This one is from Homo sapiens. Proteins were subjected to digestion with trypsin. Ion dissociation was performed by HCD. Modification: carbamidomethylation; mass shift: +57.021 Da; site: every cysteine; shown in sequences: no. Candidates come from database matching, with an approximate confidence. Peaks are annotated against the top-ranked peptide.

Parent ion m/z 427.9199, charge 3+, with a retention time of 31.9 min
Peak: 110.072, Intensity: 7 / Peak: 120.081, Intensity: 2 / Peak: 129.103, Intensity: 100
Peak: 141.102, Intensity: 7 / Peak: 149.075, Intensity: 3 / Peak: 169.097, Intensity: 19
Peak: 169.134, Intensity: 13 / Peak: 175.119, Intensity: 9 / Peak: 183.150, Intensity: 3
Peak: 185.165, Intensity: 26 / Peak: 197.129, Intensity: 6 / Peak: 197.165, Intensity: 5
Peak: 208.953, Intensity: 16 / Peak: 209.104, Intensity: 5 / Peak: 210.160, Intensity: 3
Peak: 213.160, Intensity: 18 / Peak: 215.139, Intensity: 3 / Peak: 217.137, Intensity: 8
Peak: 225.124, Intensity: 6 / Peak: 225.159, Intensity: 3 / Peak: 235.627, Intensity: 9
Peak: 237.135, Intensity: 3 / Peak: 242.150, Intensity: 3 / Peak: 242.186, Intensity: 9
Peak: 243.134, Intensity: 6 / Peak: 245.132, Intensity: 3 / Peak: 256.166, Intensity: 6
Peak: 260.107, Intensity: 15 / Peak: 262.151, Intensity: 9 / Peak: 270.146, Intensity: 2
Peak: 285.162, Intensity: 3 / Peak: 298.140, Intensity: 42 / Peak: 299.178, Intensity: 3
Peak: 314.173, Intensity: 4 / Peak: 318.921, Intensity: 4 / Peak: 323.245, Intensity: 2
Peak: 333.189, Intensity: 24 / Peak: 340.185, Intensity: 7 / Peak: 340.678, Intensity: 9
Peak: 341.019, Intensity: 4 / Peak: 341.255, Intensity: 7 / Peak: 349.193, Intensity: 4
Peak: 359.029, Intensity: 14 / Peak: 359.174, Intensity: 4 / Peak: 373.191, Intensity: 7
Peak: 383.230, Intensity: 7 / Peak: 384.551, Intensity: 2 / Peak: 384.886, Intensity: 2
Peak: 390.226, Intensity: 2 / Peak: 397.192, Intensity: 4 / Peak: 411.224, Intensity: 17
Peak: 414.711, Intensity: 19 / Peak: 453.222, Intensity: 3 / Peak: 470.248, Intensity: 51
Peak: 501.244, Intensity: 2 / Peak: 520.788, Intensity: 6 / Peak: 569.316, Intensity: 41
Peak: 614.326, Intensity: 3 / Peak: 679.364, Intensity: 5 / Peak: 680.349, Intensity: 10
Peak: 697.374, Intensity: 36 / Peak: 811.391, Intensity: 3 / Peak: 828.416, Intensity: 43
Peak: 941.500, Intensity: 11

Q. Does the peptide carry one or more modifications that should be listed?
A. Nope.

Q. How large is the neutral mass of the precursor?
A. Take the m/z, subtract 1.00728, multiply what remains by 3, and you get 1280.738 Da.

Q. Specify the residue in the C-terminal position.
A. R, that is, arginine.

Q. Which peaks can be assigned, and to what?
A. 110.072 [imm H]; 175.119 [y1]; 185.165 [internal VL-CO]; 209.104 [internal HA]; 213.160 [internal VL]; 217.137 [internal LM-CO]; 225.159 [b2-NH3]; 235.627 [y4²⁺]; 237.135 [internal VH]; 242.186 [b2]; 245.132 [internal LM]; 260.107 [internal MQ]; 262.151 [y2]; 285.162 [y5²⁺]; 323.245 [b3-H2O]; 333.189 [y3]; 340.185 [y6-H2O²⁺]; 340.678 [y6-NH3²⁺]; 341.255 [b3]; 349.193 [y6²⁺]; 359.174 [internal MQV]; 373.191 [internal LMQ]; 390.226 [y10³⁺]; 414.711 [y7²⁺]; 453.222 [y4-NH3]; 470.248 [y4]; 520.788 [y9²⁺]; 569.316 [y5]; 679.364 [y6-H2O]; 680.349 [y6-NH3]; 697.374 [y6]; 811.391 [y7-NH3]; 828.416 [y7]; 941.500 [y8]

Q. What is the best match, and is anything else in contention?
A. {"LKVLMQVHASR": "firm"}